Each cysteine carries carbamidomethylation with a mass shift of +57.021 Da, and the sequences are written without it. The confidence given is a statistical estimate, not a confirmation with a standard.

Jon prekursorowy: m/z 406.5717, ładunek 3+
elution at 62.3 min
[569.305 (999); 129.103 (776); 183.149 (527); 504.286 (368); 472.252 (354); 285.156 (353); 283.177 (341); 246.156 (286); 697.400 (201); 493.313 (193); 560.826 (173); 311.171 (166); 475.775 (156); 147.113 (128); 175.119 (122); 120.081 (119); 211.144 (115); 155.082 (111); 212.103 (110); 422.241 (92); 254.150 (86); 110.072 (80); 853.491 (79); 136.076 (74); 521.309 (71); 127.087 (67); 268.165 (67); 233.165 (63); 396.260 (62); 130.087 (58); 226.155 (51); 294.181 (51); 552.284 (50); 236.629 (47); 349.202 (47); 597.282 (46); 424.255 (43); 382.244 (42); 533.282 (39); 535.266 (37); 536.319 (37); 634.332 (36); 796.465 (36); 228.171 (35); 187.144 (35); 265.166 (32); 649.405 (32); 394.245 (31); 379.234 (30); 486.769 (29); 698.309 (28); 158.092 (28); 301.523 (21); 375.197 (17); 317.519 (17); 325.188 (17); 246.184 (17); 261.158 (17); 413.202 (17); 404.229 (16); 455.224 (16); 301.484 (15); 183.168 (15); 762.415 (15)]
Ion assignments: y1 = 175.119, y2 = 246.156, y3 = 375.197, y4 = 472.252, y4++ = 236.629, y5 = 569.305, y5++ = 285.156, y6 = 697.400, y6++ = 349.202, y7 = 796.465, y8 = 853.491, y9++ = 475.775, y9+++ = 317.519, y10++ = 504.286, y11++ = 560.826, b2 = 211.144, b3 = 268.165, b5 = 422.241, b6 = 521.309, b7 = 649.405, y1-NH3 = 158.092, y4-NH3 = 455.224, b5-H2O = 404.229, a2 = 183.149, a5 = 394.245, a6 = 493.313, int GP-CO = 127.087, int GP = 155.082, int GPG = 212.103, int KP = 226.155, int VK = 228.171, int PGV = 254.150, int GPGV = 311.171, int LGPG = 325.188, int PGVK = 382.244
Leading candidate: PLGPGVKPPEAR (confidence 99%)
Modified residues: none
Elemental formula: C55H92N16O15
Backbone bonds with an ion: 11 of 11
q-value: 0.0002
Precursor neutral mass: 1216.693 Da
Termini: one end was not made by the enzyme
Order taken from the database: none

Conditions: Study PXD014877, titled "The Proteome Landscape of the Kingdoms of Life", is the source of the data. Experimental condition: organism: Gallus gallus; fraction: high-pH fraction 7. Peptides were produced with trypsin as the protease. Spectra were acquired by HCD fragmentation; the instrument was Q Exactive.